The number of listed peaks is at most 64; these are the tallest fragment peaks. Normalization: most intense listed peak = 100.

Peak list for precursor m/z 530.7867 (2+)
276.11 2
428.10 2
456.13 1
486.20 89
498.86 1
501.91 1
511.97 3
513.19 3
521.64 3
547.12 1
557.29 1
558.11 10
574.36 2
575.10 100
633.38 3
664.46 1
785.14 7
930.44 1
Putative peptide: AIENFPISGI, probability 85%; another sequence or form, probability 15%
Elemental formula: C49H77N11O15
Cleavages seen: 3 of 9
Source protein: Fumarate hydratase class II (fumC, Q9HQ29)
Position in protein: 30-39
Observed mass: 1059.559 Da
Cleavage: one end was not made by the enzyme
Residues whose order the peaks leave open: A1-N4, P6-I7, S8-I10
Matched peaks: 276.11 is y3, 486.20 is y5, 521.64 is precursor-H2O++, 558.11 is b5-NH3, 575.10 is b5, 633.38 is y6, 785.14 is b7

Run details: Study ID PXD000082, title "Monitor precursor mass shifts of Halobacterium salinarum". The study's record names Halobacterium salinarum and Homo sapiens. The study monitors systematic precursor mass shifts in high-resolution LC-MS/MS proteomics data, using tryptic digests of Halobacterium salinarum NRC-1 lysates, including a gas vesicle-depleted lysate, and human lung adenocarcinoma cell line lysates. This run is a gas vesicle-depleted lysate of H. salinarum NRC-1. Digest: trypsin. Instrument: LTQ Orbitrap; fragmentation: CID. Fragments were measured at unit resolution, so match them within 0.5 m/z.